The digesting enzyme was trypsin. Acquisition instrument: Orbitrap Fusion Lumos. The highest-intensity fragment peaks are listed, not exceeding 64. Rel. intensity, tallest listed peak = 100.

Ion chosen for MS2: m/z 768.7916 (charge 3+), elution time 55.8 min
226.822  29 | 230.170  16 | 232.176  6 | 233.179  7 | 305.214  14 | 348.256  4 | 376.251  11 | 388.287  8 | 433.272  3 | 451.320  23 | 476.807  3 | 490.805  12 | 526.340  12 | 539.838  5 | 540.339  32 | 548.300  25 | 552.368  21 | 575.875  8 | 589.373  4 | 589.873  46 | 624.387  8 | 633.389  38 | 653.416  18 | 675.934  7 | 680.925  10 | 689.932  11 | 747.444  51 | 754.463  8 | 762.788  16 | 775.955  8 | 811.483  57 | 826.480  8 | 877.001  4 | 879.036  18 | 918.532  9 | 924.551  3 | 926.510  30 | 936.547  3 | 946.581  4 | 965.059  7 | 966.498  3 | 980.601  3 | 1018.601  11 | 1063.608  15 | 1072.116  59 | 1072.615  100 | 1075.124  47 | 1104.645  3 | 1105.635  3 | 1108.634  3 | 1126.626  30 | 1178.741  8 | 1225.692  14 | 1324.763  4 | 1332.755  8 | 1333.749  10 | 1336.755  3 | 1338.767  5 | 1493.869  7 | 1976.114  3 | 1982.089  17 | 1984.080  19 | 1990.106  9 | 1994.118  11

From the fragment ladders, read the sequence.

A neutral mass of 2303.353 Da follows from the precursor at m/z 768.7916 with charge 3+.

y ladder, read from the C-terminal end, beginning with water plus a proton (19.018):
y1 451.320: +432.302 = K(+304.21)
y2 552.368: +101.048 = T
y3 653.416: +101.048 = T
y4 754.463: +101.047 = T
y5 811.483: +57.020 = G
y6 926.510: +115.027 = D
y8 1126.626: +200.116 = a gap (could be L/I + S, or T + V, in either order)
y9 1225.692: +99.066 = V
y10 1324.763: +99.071 = V
Beyond the last y ion, up to the whole peptide (MH+): 979.60 = an unassigned stretch

Reading the b ions from the N-terminus, with a proton (1.007) as the start:
b1 376.251: +375.244 = A with the terminal +304.21
b2 433.272: +57.021 = G
b3 548.300: +115.028 = D
b4 980.601: +432.301 = K(+304.21)
b6 1178.741: +198.140 = a mass that would fit V + V
b ion 1493.869: +315.128 = a gap (could be E + W, in either order)

That gives [+304.2071]-AGDK[+304.2071]VV[gap 200.116]DGTTTK[+304.2071]; these steps do not settle the rest.

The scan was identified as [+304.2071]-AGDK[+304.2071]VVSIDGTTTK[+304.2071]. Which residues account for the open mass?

The gap of 200.116 is SI, calculated 200.116.
Peptide mass: 2303.352 Da (calculated).

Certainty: near certain
Fragment matches:
305.214	cleaved tag
348.256	a1
376.251	b1
433.272	b2
451.320	y1
490.805	b4++
540.339	b5++
548.300	b3
552.368	y2
589.873	b6++
624.387	b7-H2O++
633.389	b7++
653.416	y3
680.925	b8-H2O++
689.932	b8++
747.444	b9++
754.463	y4
762.788	precursor-H2O+++
775.955	b10++
811.483	y5
826.480	b11++
877.001	b12++
879.036	y11++
926.510	y6
936.547	y12++
965.059	y13++
980.601	b4
1126.626	y8
1178.741	b6
1225.692	y9
1324.763	y10
1493.869	b9